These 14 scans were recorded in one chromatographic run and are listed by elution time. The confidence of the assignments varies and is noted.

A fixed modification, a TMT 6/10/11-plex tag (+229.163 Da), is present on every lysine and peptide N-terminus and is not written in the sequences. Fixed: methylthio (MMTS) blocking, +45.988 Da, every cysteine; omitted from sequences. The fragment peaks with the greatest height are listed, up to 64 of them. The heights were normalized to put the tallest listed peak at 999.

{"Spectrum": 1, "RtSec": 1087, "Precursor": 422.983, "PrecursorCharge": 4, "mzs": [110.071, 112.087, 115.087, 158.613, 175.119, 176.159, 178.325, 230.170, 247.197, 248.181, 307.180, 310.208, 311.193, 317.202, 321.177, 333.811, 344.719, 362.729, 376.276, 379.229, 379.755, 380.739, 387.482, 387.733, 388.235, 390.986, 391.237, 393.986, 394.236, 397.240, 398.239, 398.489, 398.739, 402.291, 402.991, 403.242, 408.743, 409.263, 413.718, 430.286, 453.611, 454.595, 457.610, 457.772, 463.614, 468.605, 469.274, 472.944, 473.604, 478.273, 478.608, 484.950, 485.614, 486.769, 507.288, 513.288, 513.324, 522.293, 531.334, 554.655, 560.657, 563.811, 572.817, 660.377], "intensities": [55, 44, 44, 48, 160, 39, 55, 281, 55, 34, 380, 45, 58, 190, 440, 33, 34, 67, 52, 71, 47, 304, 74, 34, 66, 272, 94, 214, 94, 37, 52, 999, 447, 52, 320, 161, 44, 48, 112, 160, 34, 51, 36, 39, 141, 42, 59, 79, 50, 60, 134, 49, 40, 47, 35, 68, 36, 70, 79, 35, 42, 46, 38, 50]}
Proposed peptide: SLTERSS[Phospho]SKR, 0.80 / SLTERS[Phospho]SSKR, 0.15 / SLTERSSS[Phospho]KR, 0.05
Same sequence; the site is what is uncertain.
Fragment annotation (best match): [(112.087, "imm. R-NH3"), (175.119, "y1"), (230.170, "cleaved tag"), (310.208, "y3++"), (317.202, "b1"), (344.719, "y4-H3PO4++"), (388.235, "y5-H3PO4++"), (398.489, "p-H3PO4++++"), (398.739, "p-H3PO4++++ M+1"), (402.291, "a2"), (408.743, "b5++"), (430.286, "b2"), (486.769, "b7-H3PO4++"), (513.324, "b3-H2O"), (531.334, "b3"), (660.377, "b4")]

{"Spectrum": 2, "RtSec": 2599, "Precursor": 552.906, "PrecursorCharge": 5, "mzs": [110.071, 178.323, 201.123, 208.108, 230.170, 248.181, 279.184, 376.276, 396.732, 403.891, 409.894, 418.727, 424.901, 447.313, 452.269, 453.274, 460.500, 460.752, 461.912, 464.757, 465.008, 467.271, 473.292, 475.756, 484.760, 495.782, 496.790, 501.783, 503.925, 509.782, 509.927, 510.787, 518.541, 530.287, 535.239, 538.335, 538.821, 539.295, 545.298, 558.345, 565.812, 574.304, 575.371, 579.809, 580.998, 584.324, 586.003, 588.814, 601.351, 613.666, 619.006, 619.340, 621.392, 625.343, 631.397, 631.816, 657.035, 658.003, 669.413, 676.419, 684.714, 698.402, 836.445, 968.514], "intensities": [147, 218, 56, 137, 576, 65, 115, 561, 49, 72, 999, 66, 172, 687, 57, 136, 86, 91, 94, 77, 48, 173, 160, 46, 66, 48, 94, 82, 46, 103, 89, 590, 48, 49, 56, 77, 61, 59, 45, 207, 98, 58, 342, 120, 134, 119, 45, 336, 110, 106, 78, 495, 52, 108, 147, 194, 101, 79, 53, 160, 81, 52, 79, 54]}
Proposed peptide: RYPSSIS[Phospho]SSPQKDLTQAK, 0.35 / RYPSSISS[Phospho]SPQKDLTQAK, 0.30 / RYPSSISSS[Phospho]PQKDLTQAK, 0.30
Same sequence; the site is what is uncertain.
Fragment annotation (best match): [(230.170, "cleaved tag"), (376.276, "y1"), (447.313, "y2"), (467.271, "b6++"), (501.783, "b7-H3PO4++"), (545.298, "b8-H3PO4++"), (558.345, "y3-NH3"), (575.371, "y3"), (588.814, "b9-H3PO4++"), (601.351, "int(QKD)"), (631.397, "y7++"), (658.003, "b13+++"), (676.419, "y4"), (698.402, "int(PQKD)")]

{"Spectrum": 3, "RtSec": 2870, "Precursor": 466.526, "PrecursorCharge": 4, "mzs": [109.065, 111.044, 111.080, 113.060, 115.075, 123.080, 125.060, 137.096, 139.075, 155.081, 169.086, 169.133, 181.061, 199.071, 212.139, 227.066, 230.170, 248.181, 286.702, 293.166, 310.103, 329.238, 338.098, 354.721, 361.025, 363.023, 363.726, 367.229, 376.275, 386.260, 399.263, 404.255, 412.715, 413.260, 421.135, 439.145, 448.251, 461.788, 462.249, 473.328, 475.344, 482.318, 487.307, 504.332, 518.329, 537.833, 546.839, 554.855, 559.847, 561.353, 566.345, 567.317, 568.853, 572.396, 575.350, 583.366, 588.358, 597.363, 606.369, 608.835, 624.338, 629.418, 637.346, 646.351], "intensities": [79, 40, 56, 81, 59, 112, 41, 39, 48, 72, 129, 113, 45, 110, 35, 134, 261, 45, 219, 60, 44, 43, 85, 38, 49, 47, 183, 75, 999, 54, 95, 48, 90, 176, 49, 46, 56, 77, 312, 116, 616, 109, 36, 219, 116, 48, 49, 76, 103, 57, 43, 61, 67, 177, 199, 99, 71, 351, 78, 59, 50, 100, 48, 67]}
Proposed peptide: VGTT[Phospho]RVPLTGPVK, 0.70 / VGT[Phospho]TRVPLTGPVK, 0.30
Same sequence; the site is what is uncertain.
Fragment annotation (best match): [(155.081, "int(GP)"), (230.170, "cleaved tag"), (286.702, "y3++"), (329.238, "b1"), (363.726, "b5-H3PO4++"), (376.275, "y1"), (386.260, "b2"), (399.263, "y9+++"), (412.715, "b5++"), (413.260, "b6-H3PO4++"), (461.788, "b7-H3PO4++"), (462.249, "b6++"), (475.344, "y2"), (487.307, "b3"), (518.329, "b8-H3PO4++"), (567.317, "b8++"), (568.853, "b9-H3PO4++"), (572.396, "y3"), (597.363, "b10-H3PO4++"), (608.835, "b9-H2O++"), (629.418, "y4"), (637.346, "b10-H2O++"), (646.351, "b10++")]

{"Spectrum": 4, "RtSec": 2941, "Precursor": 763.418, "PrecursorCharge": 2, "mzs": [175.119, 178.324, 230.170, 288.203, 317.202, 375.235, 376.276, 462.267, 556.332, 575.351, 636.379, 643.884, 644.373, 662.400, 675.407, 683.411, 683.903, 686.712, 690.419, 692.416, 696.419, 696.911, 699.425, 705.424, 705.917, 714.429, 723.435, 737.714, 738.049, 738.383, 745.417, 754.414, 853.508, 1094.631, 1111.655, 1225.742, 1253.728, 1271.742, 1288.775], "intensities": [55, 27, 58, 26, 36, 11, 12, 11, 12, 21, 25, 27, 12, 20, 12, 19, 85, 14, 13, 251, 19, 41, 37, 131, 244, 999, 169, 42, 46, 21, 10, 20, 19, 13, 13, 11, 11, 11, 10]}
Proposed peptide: SPLRTS[Phospho]LSSLR, 0.90 / SPLRT[Phospho]SLSSLR, 0.05
Same sequence; the site is what is uncertain.
Monoisotopic mass: 1524.8228 Da
Fragment annotation (best match): [(175.119, "y1"), (230.170, "cleaved tag"), (288.203, "y2"), (317.202, "b1"), (375.235, "y3"), (462.267, "y4"), (556.332, "y10-H3PO4++"), (575.351, "y5"), (644.373, "y6-H3PO4"), (714.429, "p-H3PO4++"), (745.417, "y7-H3PO4"), (754.414, "p-H2O++"), (853.508, "b6-H3PO4"), (1111.655, "y10-H3PO4")]

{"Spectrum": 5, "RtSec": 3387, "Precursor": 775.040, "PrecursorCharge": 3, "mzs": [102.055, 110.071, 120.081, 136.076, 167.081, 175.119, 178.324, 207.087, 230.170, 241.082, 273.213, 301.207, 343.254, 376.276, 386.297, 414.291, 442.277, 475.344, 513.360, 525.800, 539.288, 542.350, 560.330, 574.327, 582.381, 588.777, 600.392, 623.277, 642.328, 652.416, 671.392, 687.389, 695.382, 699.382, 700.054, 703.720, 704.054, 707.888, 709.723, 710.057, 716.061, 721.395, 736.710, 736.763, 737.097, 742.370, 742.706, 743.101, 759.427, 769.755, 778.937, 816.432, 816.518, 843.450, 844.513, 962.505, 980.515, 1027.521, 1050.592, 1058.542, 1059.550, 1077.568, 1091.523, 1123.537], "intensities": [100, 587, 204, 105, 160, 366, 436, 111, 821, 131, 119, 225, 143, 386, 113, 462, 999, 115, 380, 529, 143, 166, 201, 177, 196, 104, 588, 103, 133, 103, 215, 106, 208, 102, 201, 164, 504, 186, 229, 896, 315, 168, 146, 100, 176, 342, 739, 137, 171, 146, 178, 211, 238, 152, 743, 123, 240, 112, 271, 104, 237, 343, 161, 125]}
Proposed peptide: AIVSPFHS[Phospho]PPSTPSS[Phospho]PGIR, 0.75 / AIVSPFHS[Phospho]PPSTPS[Phospho]SPGIR, 0.15 / AIVSPFHS[Phospho]PPST[Phospho]PSSPGIR, 0.05
Same sequence; the site is what is uncertain.
Fragment annotation (best match): [(110.071, "imm. H"), (120.081, "imm. F"), (175.119, "y1"), (230.170, "cleaved tag"), (273.213, "a1"), (301.207, "b1"), (386.297, "a2"), (414.291, "b2"), (442.277, "y4"), (513.360, "b3"), (525.800, "b8-H3PO4++"), (539.288, "y11-H3PO4++"), (574.327, "b9-H3PO4++"), (582.381, "b4-H2O"), (600.392, "b4"), (695.382, "y7-H3PO4"), (816.518, "a6"), (844.513, "b6"), (980.515, "y10-H3PO4"), (1050.592, "b8-H3PO4"), (1077.568, "y11-H3PO4")]

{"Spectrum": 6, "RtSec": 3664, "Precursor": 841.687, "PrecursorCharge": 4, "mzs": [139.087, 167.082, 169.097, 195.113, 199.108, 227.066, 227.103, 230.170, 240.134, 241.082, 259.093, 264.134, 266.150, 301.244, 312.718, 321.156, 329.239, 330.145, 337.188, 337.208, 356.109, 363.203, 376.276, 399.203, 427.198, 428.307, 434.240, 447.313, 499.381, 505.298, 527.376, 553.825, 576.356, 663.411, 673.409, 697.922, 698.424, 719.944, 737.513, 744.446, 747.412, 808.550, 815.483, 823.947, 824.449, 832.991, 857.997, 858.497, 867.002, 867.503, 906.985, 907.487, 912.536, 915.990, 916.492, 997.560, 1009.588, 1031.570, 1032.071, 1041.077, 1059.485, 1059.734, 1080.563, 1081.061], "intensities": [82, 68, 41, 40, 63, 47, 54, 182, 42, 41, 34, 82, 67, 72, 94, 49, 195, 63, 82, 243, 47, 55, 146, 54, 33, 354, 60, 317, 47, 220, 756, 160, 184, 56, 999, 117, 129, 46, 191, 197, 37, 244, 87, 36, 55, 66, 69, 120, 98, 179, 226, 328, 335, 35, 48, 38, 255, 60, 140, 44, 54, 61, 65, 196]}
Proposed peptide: VVVPIAPTYRS[Phospho]PGPSPYS[Phospho]PPPAAPEAK, 0.55 / VVVPIAPTYRS[Phospho]PGPS[Phospho]PYSPPPAAPEAK, 0.25 / VVVPIAPTYRS[Phospho]PGPSPY[Phospho]SPPPAAPEAK, 0.10
Same sequence; the site is what is uncertain.
Fragment annotation (best match): [(169.097, "int(AP)"), (195.113, "int(PP)"), (199.108, "int(PT)"), (227.103, "int(PE)"), (230.170, "cleaved tag"), (240.134, "int(PAA)"), (266.150, "int(PPA)"), (301.244, "a1"), (329.239, "b1"), (337.188, "int(PPAA)"), (337.208, "y4++"), (363.203, "int(PPPA)"), (376.276, "y1"), (428.307, "b2"), (434.240, "int(PPPAA)"), (447.313, "y2"), (499.381, "a3"), (505.298, "y8++"), (527.376, "b3"), (553.825, "y9++"), (576.356, "y3"), (663.411, "b10++"), (673.409, "y4"), (697.922, "b11-H3PO4++"), (698.424, "b11-H3PO4++ M+1"), (737.513, "b5"), (744.446, "y5"), (808.550, "b6"), (815.483, "y6"), (823.947, "b13++"), (824.449, "b13++ M+1"), (867.002, "b15-H3PO4++"), (867.503, "b15-H3PO4++ M+1"), (906.985, "b15-H2O++"), (907.487, "b15-H2O++ M+1"), (912.536, "y7"), (915.990, "b15++"), (916.492, "b15++ M+1"), (1009.588, "y8"), (1080.563, "b18-H3PO4++")]

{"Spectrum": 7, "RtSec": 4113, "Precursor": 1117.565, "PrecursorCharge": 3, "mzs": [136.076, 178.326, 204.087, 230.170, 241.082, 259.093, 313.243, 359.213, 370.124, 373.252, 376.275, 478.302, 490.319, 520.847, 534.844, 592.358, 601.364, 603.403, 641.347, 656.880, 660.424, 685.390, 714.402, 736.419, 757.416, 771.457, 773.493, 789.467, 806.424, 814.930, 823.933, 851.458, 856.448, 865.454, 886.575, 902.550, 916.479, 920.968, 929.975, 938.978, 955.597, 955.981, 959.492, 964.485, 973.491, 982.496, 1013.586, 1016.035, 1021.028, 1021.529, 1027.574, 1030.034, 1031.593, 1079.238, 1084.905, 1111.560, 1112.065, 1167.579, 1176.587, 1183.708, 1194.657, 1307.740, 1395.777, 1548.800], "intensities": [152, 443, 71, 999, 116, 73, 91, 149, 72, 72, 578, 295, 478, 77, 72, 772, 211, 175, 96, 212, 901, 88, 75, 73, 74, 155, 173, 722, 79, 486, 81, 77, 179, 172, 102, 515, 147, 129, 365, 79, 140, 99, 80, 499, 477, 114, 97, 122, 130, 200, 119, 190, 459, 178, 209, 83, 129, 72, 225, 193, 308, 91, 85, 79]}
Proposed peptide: EGKLS[Phospho]LDEGGSDTESLYEIEGLNK, 0.99
Monoisotopic mass: 3349.6787 Da
Fragment annotation: [(136.076, "imm. Y"), (230.170, "cleaved tag"), (359.213, "b1"), (376.275, "y1"), (478.302, "b5-H3PO4++"), (490.319, "y2"), (534.844, "b6-H3PO4++"), (592.358, "b7-H3PO4++"), (603.403, "y3"), (641.347, "b7++"), (656.880, "b8-H3PO4++"), (660.424, "y4"), (685.390, "b9-H3PO4++"), (757.416, "b11-H3PO4++"), (771.457, "y5-H2O"), (773.493, "b3"), (789.467, "y5"), (814.930, "b12-H3PO4++"), (865.454, "b13-H3PO4++"), (886.575, "b4"), (902.550, "y6"), (929.975, "b14-H3PO4++"), (955.597, "b5-H3PO4"), (973.491, "b15-H3PO4++"), (1013.586, "y7-H2O"), (1030.034, "b16-H3PO4++"), (1031.593, "y7"), (1084.905, "p-H3PO4+++"), (1111.560, "p-H2O+++"), (1183.708, "b7-H3PO4"), (1194.657, "y8"), (1307.740, "y9")]

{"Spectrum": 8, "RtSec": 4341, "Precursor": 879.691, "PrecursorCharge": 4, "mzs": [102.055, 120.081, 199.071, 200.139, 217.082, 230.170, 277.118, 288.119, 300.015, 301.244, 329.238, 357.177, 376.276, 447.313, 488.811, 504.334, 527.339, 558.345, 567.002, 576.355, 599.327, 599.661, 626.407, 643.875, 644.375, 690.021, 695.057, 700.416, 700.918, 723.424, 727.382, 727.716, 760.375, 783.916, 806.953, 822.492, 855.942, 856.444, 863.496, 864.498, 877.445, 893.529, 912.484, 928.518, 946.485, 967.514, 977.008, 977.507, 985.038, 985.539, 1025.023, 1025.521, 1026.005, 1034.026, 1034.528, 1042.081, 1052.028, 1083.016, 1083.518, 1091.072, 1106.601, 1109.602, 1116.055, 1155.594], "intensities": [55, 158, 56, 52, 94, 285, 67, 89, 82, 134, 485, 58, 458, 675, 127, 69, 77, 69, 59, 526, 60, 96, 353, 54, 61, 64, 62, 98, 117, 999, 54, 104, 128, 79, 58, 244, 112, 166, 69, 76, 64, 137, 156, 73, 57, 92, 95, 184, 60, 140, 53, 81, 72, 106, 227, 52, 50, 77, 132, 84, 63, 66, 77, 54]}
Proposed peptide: VPTVPPRPGSS[Phospho]LS[Phospho]GSIENLESEAVFEAK, 0.45 / VPTVPPRPGS[Phospho]SLS[Phospho]GSIENLESEAVFEAK, 0.40 / VPTVPPRPGSS[Phospho]LSGS[Phospho]IENLESEAVFEAK, 0.05 / VPTVPPRPGS[Phospho]SLSGS[Phospho]IENLESEAVFEAK, 0.05
Same sequence; the site is what is uncertain.
Fragment annotation (best match): [(102.055, "imm. E"), (120.081, "imm. F"), (199.071, "int(ES-H2O)"), (217.082, "int(ES)"), (230.170, "cleaved tag"), (277.118, "int(FE)"), (288.119, "int(SEA)"), (301.244, "a1"), (329.238, "b1"), (357.177, "int(IEN)"), (376.276, "y1"), (447.313, "y2"), (488.811, "b7++"), (527.339, "b3"), (558.345, "y3-H2O"), (576.355, "y3"), (626.407, "b4"), (643.875, "b11-H3PO4++"), (644.375, "b11-H3PO4++ M+1"), (700.416, "b12-H3PO4++"), (700.918, "b12-H3PO4++ M+1"), (723.424, "y4"), (783.916, "b13-H3PO4++"), (822.492, "y5"), (855.942, "b15-H3PO4++"), (856.444, "b15-H3PO4++ M+1"), (893.529, "y6"), (912.484, "b16-H3PO4++"), (977.008, "b17-H3PO4++"), (977.507, "b17-H3PO4++ M+1"), (1034.026, "b18-H3PO4++"), (1034.528, "b18-H3PO4++ M+1"), (1083.016, "b18++"), (1083.518, "b18++ M+1"), (1109.602, "y8")]

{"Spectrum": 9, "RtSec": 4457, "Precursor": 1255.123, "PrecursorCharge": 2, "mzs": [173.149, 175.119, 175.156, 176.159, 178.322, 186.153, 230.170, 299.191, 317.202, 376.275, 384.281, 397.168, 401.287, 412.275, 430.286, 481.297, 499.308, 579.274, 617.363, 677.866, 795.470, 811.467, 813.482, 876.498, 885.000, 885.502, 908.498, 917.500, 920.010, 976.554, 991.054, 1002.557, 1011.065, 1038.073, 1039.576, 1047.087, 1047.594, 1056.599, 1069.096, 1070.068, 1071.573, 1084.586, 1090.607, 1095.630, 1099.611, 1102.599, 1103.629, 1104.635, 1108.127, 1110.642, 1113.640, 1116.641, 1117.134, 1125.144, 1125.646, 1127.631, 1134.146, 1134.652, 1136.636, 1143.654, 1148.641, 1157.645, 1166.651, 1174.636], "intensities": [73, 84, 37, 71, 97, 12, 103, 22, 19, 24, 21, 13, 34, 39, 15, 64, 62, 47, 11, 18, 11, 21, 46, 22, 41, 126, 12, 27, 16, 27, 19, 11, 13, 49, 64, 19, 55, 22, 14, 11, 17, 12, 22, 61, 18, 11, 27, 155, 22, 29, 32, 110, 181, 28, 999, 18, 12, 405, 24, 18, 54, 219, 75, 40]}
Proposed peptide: SLS[Phospho]PTY[Phospho]IELM[Oxidation]RPVSELIR, 0.40 / S[Phospho]LSPTY[Phospho]IELM[Oxidation]RPVSELIR, 0.15 / SLS[Phospho]PT[Phospho]YIELM[Oxidation]RPVSELIR, 0.10 / S[Phospho]LS[Phospho]PTYIELM[Oxidation]RPVSELIR, 0.10
Same sequence; the site is what is uncertain.
Fragment annotation (best match): [(175.119, "y1"), (230.170, "cleaved tag"), (317.202, "b1"), (401.287, "y3"), (412.275, "b2-H2O"), (430.286, "b2"), (499.308, "b3-H3PO4"), (579.274, "b3-H2O"), (617.363, "y5"), (795.470, "y7-H2O"), (813.482, "y7")]

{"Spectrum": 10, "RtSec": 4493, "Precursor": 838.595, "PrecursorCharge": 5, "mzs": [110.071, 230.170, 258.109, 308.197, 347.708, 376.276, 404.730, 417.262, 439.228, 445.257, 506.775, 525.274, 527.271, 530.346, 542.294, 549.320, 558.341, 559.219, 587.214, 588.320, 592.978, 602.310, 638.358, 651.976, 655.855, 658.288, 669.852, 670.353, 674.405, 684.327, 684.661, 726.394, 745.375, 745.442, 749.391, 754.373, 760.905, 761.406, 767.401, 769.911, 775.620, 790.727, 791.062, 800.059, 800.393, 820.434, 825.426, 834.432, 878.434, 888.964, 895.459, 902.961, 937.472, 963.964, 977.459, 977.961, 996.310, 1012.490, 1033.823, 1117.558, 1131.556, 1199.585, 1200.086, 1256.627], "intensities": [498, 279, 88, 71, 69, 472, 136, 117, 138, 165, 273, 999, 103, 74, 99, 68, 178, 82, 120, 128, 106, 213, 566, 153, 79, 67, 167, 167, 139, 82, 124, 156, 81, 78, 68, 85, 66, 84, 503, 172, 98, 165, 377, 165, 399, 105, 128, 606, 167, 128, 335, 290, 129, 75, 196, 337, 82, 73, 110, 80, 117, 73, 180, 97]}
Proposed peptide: ESEKENYLSEHCPPLHIPGSM[Oxidation]S[Phospho]EVQELCK, 0.55 / ESEKENYLSEHCPPLHIPGS[Phospho]M[Oxidation]SEVQELCK, 0.40
Same sequence; the site is what is uncertain.
Fragment annotation (best match): [(110.071, "imm. H"), (230.170, "cleaved tag"), (258.109, "int(QE)"), (308.197, "int(PPL)"), (376.276, "y1"), (439.228, "y5-H2O++"), (445.257, "int(PPLH)"), (525.274, "y2"), (558.341, "int(PPLHI)"), (588.320, "b6++"), (602.310, "b11+++"), (638.358, "y3"), (651.976, "b12+++"), (669.852, "b7++"), (670.353, "b7++ M+1"), (684.327, "b13+++"), (684.661, "b13+++ M+1"), (726.394, "b8++"), (749.391, "y4-H2O"), (754.373, "b15+++"), (760.905, "b9-H2O++"), (761.406, "b9-H2O++ M+1"), (767.401, "y4"), (769.911, "b9++"), (800.059, "b16+++"), (800.393, "b16+++ M+1"), (825.426, "b10-H2O++"), (834.432, "b10++"), (878.434, "y5-NH3"), (895.459, "y5"), (902.961, "b11++"), (977.459, "b12++"), (977.961, "b12++ M+1"), (1199.585, "b16++"), (1200.086, "b16++ M+1")]

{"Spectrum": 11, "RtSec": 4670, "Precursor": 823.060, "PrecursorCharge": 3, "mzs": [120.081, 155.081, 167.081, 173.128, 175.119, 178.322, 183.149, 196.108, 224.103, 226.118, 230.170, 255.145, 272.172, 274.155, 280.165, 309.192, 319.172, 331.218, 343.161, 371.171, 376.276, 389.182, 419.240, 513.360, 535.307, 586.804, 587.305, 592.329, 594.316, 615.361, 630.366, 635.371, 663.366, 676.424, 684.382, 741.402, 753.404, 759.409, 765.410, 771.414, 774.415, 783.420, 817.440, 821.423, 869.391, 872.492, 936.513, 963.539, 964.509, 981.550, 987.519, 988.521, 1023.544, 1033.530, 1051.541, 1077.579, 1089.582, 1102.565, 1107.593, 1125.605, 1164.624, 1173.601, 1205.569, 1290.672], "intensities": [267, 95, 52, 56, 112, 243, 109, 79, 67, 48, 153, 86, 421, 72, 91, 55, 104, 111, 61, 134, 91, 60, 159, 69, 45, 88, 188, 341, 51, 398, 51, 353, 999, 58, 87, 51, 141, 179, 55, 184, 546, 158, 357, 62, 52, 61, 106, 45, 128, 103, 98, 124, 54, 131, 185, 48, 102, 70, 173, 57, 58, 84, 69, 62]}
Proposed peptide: TFGGAPGFSLGS[Phospho]PLSS[Phospho]PVFPR, 0.95
Monoisotopic mass: 2466.1589 Da
Fragment annotation: [(120.081, "imm. F"), (155.081, "int(PG)"), (175.119, "y1"), (226.118, "int(GAP)"), (230.170, "cleaved tag"), (255.145, "y2-NH3"), (272.172, "y2"), (331.218, "b1"), (389.182, "int(PGFS)"), (419.240, "y3"), (535.307, "b3"), (592.329, "b4"), (615.361, "y5"), (635.371, "a5"), (663.366, "b5"), (684.382, "y6-H3PO4"), (771.414, "y7-H3PO4"), (817.440, "b7"), (869.391, "y7"), (936.513, "a8"), (964.509, "b8"), (981.550, "y9-H3PO4"), (1023.544, "a9"), (1033.530, "b9-H2O"), (1051.541, "b9"), (1164.624, "b10"), (1205.569, "y11-H3PO4"), (1290.672, "b12-H3PO4")]

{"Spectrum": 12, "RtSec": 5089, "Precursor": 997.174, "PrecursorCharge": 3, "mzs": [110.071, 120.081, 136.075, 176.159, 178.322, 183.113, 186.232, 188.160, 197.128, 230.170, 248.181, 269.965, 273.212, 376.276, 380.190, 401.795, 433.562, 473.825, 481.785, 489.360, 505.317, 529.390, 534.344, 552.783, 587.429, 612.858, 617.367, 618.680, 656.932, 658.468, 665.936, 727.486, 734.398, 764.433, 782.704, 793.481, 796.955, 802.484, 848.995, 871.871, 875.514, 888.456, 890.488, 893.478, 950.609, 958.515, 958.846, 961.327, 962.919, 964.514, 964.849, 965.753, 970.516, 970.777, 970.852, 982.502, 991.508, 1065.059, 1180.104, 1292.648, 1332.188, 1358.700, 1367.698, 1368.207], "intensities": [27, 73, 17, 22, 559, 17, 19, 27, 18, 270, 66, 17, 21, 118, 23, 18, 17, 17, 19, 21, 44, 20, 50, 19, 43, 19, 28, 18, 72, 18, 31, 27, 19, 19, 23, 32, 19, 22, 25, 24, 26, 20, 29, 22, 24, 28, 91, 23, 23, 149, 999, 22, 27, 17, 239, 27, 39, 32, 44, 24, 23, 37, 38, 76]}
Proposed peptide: KASLKDSGEY[Phospho]TCETEASK, 0.50 / KAS[Phospho]LKDSGEYTCETEASK, 0.25 / KASLKDSGEYT[Phospho]CETEASK, 0.10 / KASLKDS[Phospho]GEYTCETEASK, 0.05
Same sequence; the site is what is uncertain.
Fragment annotation (best match): [(136.075, "imm. Y"), (230.170, "cleaved tag"), (376.276, "y1"), (534.344, "y3"), (587.429, "b1"), (656.932, "b6-H2O++"), (658.468, "b2"), (665.936, "b6++"), (727.486, "b3-H2O"), (764.433, "y5"), (793.481, "b9-H2O++"), (802.484, "b9++"), (893.478, "y6"), (964.514, "p-H3PO4+++")]

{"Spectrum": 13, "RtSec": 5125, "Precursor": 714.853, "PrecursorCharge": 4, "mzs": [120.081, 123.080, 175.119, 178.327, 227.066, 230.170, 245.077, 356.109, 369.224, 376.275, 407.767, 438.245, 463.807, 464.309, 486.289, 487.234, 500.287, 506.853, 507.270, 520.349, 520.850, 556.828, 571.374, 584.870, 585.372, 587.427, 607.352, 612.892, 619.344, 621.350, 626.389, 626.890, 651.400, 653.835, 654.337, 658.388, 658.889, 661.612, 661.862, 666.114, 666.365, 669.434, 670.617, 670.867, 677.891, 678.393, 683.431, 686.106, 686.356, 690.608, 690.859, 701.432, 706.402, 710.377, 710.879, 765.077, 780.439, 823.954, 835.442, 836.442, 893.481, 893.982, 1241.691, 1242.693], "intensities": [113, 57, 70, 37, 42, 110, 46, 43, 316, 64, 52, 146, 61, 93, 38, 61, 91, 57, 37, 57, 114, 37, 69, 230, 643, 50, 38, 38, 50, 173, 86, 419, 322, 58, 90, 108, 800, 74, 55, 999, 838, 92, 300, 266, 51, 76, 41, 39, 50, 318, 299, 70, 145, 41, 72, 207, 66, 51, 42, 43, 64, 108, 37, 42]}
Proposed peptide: LRLEEELELGFSAS[Phospho]PPSRS[Phospho]PPR, 0.50 / LRLEEELELGFSAS[Phospho]PPS[Phospho]RSPPR, 0.25 / LRLEEELELGFS[Phospho]ASPPSRS[Phospho]PPR, 0.10
Same sequence; the site is what is uncertain.
Fragment annotation (best match): [(120.081, "imm. F"), (175.119, "y1"), (230.170, "cleaved tag"), (369.224, "y3"), (438.245, "y4-H3PO4"), (487.234, "y8++"), (500.287, "b6++"), (556.828, "b7++"), (621.350, "b8++"), (677.891, "b9++"), (678.393, "b9++ M+1"), (706.402, "b10++"), (893.481, "b14-H3PO4++"), (893.982, "b14-H3PO4++ M+1"), (1241.691, "b8"), (1242.693, "b8 M+1")]

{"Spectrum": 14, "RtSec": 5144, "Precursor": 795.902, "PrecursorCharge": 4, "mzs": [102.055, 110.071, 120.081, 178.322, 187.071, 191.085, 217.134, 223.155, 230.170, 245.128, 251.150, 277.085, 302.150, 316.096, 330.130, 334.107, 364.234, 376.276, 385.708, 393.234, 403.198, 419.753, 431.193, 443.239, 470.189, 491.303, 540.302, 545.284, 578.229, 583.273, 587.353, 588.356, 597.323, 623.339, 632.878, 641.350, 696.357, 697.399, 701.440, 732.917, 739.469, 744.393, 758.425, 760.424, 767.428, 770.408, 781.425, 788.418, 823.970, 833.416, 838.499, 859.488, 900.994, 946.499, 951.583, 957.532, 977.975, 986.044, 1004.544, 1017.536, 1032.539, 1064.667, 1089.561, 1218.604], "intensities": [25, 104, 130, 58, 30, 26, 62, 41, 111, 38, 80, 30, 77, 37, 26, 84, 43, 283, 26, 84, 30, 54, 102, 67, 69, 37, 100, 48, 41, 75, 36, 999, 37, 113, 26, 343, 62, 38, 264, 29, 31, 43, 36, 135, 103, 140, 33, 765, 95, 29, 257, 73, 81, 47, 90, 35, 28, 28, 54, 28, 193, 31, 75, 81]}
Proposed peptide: YFTFPFGEM[Oxidation]ALS[Phospho]AEEALIHLPDK, 0.99
Monoisotopic mass: 3179.5696 Da
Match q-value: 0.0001
Fragment annotation: [(102.055, "imm. E"), (110.071, "imm. H"), (120.081, "imm. F"), (187.071, "int(GE)"), (217.134, "int(FP-CO)"), (223.155, "int(IH-CO)"), (230.170, "cleaved tag"), (245.128, "int(FP)"), (251.150, "int(IH)"), (277.085, "int(EM[Oxidation])"), (302.150, "int(PFG)"), (316.096, "int(GEM[Oxidation]-H2O)"), (330.130, "int(AEE)"), (334.107, "int(GEM[Oxidation])"), (364.234, "int(LIH)"), (376.276, "y1"), (393.234, "b1"), (419.753, "y5++"), (431.193, "int(PFGE)"), (491.303, "y2"), (540.302, "b2"), (578.229, "int(PFGEM[Oxidation])"), (588.356, "y3"), (623.339, "b3-H2O"), (632.878, "y9++"), (641.350, "b3"), (697.399, "y10++"), (701.440, "y4"), (732.917, "y11++"), (760.424, "a4"), (767.428, "y12-H3PO4++"), (770.408, "b4-H2O"), (788.418, "b4"), (823.970, "y13-H3PO4++"), (838.499, "y5"), (859.488, "y14-H3PO4++"), (951.583, "y6"), (1004.544, "a6"), (1032.539, "b6"), (1064.667, "y7"), (1089.561, "b7"), (1218.604, "b8")]

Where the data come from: Derived from Mus musculus. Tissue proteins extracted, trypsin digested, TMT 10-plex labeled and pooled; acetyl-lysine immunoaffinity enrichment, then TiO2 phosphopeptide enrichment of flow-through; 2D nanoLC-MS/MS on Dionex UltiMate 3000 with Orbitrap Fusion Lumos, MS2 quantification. The sample: strain: C57BL/6J; material: quadriceps muscle; extract: TiO2 phosphopeptide enrichment (acetyl-lysine flow-through); sex: male; mixed groups: young, aged, aged + Corylin, pooled reference. The enzyme used for digestion was trypsin. Instrument: Orbitrap Fusion Lumos.